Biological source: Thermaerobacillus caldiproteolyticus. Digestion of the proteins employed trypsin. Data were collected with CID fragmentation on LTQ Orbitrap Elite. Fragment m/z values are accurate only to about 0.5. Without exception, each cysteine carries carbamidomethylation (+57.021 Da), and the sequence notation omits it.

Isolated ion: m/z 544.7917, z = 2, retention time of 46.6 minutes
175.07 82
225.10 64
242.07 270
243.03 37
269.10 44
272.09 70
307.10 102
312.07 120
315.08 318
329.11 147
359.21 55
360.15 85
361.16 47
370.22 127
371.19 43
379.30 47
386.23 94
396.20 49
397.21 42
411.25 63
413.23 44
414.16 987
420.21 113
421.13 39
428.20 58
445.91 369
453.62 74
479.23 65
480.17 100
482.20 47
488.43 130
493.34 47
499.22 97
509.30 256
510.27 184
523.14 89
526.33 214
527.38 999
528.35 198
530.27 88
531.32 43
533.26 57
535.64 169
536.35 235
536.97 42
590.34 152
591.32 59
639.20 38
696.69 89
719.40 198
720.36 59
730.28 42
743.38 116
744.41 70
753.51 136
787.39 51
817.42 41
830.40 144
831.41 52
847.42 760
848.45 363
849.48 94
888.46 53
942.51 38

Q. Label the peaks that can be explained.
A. 225.10 = b2-17, 242.07 = b2, 307.10 = y2, 360.15 = y6(2+), 370.22 = b3, 371.19 = b3 isotope, 420.21 = y3, 421.13 = y3 isotope, 482.20 = b4-17, 488.43 = y8(2+), 499.22 = b4, 533.26 = y4, 535.64 = prec-18(2+), 590.34 = y5, 591.32 = y5 isotope, 719.40 = y6, 720.36 = y6 isotope, 830.40 = y7-17, 831.41 = y7-17 isotope, 847.42 = y7, 848.45 = y7 isotope, 942.51 = b8

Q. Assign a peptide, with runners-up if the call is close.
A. LQQEGLLCK [very strong]

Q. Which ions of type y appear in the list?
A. y2, y3, y4, y5, y6, y7 and y8.

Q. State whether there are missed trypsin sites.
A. Missed cleavages: none.

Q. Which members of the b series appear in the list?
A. b2, b3, b4 and b8.